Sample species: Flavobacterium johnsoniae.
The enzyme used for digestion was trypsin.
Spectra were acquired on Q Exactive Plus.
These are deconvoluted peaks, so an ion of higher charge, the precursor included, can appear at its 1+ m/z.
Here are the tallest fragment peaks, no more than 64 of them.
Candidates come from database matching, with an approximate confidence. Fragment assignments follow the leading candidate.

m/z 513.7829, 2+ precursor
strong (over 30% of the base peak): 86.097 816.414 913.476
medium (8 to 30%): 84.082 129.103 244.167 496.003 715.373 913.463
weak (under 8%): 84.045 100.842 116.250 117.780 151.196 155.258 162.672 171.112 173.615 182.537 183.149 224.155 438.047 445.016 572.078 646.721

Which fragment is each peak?
y2 +PK (244.167); y6 (715.373); y7 +T (816.414); y8 +P (913.476); y1-H2O (129.103); a2 (183.149); Q-NH3 immonium (84.045); K-NH3 immonium (84.082); L/I immonium (86.097)

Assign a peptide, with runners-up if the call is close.
IPTNQTQPK, very high, 99%

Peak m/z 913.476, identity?
It is y8 at m/z 913.476: the last 8 residues (PTNQTQPK), charge 1+.